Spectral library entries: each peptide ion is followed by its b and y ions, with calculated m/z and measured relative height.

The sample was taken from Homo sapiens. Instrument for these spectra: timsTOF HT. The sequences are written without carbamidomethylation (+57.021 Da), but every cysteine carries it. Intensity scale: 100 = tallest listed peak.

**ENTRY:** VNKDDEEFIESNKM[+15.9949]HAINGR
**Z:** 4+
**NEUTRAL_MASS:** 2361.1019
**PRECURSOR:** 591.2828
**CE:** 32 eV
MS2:
530.305  100 <y5>
407.703  66 <y7^2>
701.310  63 <b6>
572.288  50 <y10^2>
636.809  49 <y11^2>
814.399  46 <y7>
572.267  45 <b5>
459.267  43 <y4>
528.772  41 <y9^2>
693.351  41 <y12^2>
766.886  41 <y13^2>
1010.955  38 <y17^2>
342.214  37 <b3>
667.363  34 <y6>
953.442  34 <y16^2>
489.214  26 <b8^2>
848.380  26 <b14^2>
942.494  25 <y8>
1056.537  25 <y9>
977.421  24 <b8>
346.183  20 <y3>
830.353  16 <b7>

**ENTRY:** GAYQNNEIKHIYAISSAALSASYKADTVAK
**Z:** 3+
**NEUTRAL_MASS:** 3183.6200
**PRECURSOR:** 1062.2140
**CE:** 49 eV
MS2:
420.188  100 <b4>
959.002  90 <y19^2>
716.354  89 <b12^2>
966.484  87 <b18^2>
808.415  84 <b14^2>
1148.121  74 <y22^2>
533.293  66 <y5>
1145.577  65 <b22^2>
1023.026  62 <b19^2>
1140.589  57 <y11>
1227.108  57 <b23^2>
851.931  56 <b15^2>
877.470  56 <y18^2>
1519.765  56 <b29^2>
1291.156  54 <b24^2>
895.488  45 <y8>
627.340  44 <y12^2>
534.231  43 <b5>
1066.542  40 <b20^2>
1447.256  38 <y27^2>
418.266  37 <y4>
982.520  36 <y9>
751.873  34 <b13^2>
1102.061  32 <b21^2>
890.400  31 <b8>
1253.674  28 <y12>
1324.711  26 <y13>

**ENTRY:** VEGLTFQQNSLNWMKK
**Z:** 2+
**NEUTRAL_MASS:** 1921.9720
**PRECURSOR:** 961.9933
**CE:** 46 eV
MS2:
500.271  100 <b5>
647.340  87 <b6>
406.248  85 <y3>
903.457  80 <b8>
399.224  79 <b4>
1148.588  74 <y9>
1276.647  74 <y10>
275.208  66 <y2>
906.487  48 <y7>
1020.530  43 <y8>
706.370  33 <y5>

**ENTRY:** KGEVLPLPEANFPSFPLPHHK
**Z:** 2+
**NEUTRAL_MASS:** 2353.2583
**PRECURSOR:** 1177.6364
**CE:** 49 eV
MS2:
963.551  100 <b9>
737.456  93 <b7>
414.235  92 <b4>
518.283  80 <y4>
527.319  80 <b5>
1148.631  68 <b11>
728.420  63 <y6>
1059.573  52 <y9>

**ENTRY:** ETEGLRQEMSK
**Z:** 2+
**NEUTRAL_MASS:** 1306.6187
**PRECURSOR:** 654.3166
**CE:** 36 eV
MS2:
1074.488  100 <b9>
943.448  98 <b8>
948.493  75 <y8>
778.388  61 <y6>
1077.536  48 <y9>
622.286  42 <y5>
365.185  42 <y3>
1161.521  41 <b10>
231.098  36 <b2>
686.347  35 <b6>
234.145  35 <y2>
891.472  21 <y7>
417.162  20 <b4>
494.228  18 <y4>
360.140  17 <b3>
814.405  16 <b7>
530.246  14 <b5>
1178.583  5 <y10>

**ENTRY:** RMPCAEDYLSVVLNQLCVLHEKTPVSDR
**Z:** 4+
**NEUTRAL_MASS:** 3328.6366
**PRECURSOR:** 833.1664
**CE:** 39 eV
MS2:
860.339  100 <b7>
1023.402  35 <b8>
545.232  26 <b4>
616.269  25 <b5>
745.312  20 <b6>
612.263  16 <b10^2>
288.149  12 <b2>
512.205  11 <b8^2>
430.673  10 <b7^2>
1136.486  10 <b9>
1223.518  10 <b10>
568.747  9 <b9^2>
931.484  8 <y8>
273.120  7 <b4^2>
841.438  6 <y14^2>
308.638  6 <b5^2>
955.002  6 <y16^2>
1235.660  6 <y21^2>
711.331  5 <b12^2>
373.160  5 <b6^2>
898.460  4 <y15^2>
1004.536  4 <y17^2>
661.797  4 <b11^2>
720.867  4 <y12^2>
777.409  4 <y13^2>
1421.655  4 <b12>
1097.586  3 <y19^2>
1293.173  3 <y22^2>
1322.587  3 <b11>
888.924  3 <b15^2>
767.873  3 <b13^2>
591.317  3 <y10^2>
1154.128  3 <y20^2>
1393.213  3 <y24^2>
1357.695  2 <y23^2>
290.146  2 <y2>
385.202  2 <b3>
1553.810  2 <y13>
802.442  2 <y7>
1440.726  2 <y12>

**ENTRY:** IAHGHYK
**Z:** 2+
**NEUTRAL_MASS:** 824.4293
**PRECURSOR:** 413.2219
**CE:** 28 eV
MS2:
504.257  100 <y4>
641.315  50 <y5>
447.235  34 <y3>
310.176  29 <y2>
712.353  25 <y6>
379.209  21 <b4>
516.268  17 <b5>
322.187  11 <b3>
679.331  7 <b6>

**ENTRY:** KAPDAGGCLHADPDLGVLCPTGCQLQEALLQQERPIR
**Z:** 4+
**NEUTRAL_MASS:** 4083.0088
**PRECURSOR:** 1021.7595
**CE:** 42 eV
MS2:
597.272  100 <b12^2>
837.899  53 <b17^2>
759.854  39 <b15^2>
1205.620  39 <y20^2>
1073.506  38 <b21^2>
1446.247  38 <y25^2>
788.365  38 <b16^2>
1022.983  37 <b20^2>
1223.722  36 <y10>
483.256  35 <b5>
1149.078  31 <y19^2>
703.312  30 <b14^2>
894.441  30 <b18^2>
941.502  30 <y15^2>
1283.665  27 <y22^2>
504.240  25 <b10^2>
974.456  25 <b19^2>
1069.063  23 <y18^2>
412.219  21 <b4>
798.458  18 <y6>
200.139  16 <b2>
539.759  16 <b11^2>

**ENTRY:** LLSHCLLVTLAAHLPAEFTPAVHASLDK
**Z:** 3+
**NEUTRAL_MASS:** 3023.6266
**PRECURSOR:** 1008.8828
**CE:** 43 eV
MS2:
771.945  100 <b14^2>
855.990  82 <b16^2>
1094.592  66 <y21^2>
715.403  65 <b13^2>
1287.691  63 <y24^2>
1151.134  61 <y22^2>
611.297  57 <b5>
1482.759  52 <y14>
1038.558  51 <y10>
533.293  48 <y5>
937.992  48 <y18^2>
936.534  44 <b8>
646.873  41 <b12^2>
866.954  39 <y16^2>
937.510  37 <y9>
1045.057  37 <y20^2>
769.420  36 <y7>
670.352  34 <y6>
1221.702  34 <b11>
724.381  33 <b6>
1185.626  33 <y11>
519.294  32 <b9^2>
798.425  30 <y15^2>
1207.676  25 <y23^2>
462.256  24 <y4>
837.465  23 <b7>